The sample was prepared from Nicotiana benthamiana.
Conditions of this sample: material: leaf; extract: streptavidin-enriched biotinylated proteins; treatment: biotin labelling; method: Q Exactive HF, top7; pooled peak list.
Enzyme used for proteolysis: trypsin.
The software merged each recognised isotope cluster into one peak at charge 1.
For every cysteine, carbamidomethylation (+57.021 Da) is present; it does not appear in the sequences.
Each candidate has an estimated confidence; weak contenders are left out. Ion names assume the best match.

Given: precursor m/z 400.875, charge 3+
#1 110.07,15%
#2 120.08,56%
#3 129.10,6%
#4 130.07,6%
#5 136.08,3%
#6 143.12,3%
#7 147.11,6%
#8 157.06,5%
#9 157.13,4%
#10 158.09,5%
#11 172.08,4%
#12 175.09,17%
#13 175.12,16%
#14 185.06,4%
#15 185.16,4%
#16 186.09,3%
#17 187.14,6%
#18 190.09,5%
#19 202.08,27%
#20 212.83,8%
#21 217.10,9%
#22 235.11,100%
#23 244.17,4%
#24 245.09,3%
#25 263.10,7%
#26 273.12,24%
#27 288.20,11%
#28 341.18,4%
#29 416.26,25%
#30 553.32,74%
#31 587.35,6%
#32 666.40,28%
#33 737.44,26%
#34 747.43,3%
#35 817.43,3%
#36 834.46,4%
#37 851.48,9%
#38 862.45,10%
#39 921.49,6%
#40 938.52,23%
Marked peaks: {"175.12": "y1", "288.20": "y2", "416.26": "y3", "553.32": "y4", "666.40": "y5", "737.44": "y6", "851.48": "y7", "938.52": "y8", "263.10": "b2", "158.09": "y1-NH3", "834.46": "y7-NH3", "921.49": "y8-NH3", "245.09": "b2-H2O", "235.11": "a2", "186.09": "int NA", "202.08": "int SN", "273.12": "int SNA", "110.07": "H immonium", "120.08": "F immonium"}
Peptide matches:
#1 DFSNALHQLR [95%]
Modified residues: none
Elemental formula: C52H81N17O16
Theoretical neutral mass: 1199.6047 Da
Matched intensity: 80%
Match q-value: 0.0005
Observed mass: 1199.603 Da
Residues the ladder does not order: D1-F2